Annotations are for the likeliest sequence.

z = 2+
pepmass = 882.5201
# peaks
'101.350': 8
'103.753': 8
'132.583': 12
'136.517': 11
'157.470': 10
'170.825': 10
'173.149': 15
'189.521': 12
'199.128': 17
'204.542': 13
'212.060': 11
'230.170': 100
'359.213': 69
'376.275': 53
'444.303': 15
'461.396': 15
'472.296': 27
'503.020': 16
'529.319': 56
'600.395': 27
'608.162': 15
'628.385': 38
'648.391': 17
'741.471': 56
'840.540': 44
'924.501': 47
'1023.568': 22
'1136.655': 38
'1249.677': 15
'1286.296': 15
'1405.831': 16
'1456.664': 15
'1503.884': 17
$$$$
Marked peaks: 376.275: y1+, 648.391: y4+, 924.501: y6+, 1023.568: y7+, 1136.655: y8+, 1405.831: y11+, 359.213: b1+, 472.296: b2+, 529.319: b3+, 628.385: b4+, 741.471: b5+, 840.540: b6+, 444.303: a2+, 600.395: a4+, 230.170: cleaved tag
Sequence: (tmt)-ELGVLVFENSAK(tmt)
Conf.: very strong
Mods: a TMT 6/10/11-plex tag on the N-terminus and a TMT 6/10/11-plex tag on K12 | Precursor error: +1.2 ppm | Backbone bonds with an ion: 8 of 11 | Species: Canis lupus | Measured neutral mass: 1763.026 Da | Residues the ladder does not order: F7-E8, N9-A11

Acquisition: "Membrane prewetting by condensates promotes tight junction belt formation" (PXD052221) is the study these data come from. Sample organism: Canis lupus familiaris. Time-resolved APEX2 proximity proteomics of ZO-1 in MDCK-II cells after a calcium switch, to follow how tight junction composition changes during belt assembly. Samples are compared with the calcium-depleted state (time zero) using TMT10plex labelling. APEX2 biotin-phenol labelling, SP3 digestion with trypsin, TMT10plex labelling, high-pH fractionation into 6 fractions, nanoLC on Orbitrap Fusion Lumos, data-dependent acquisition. Conditions of this sample: strain: MDCK-II. Proteins were proteolysed with trypsin. The mass spectrometer used for acquisition was Orbitrap Fusion Lumos.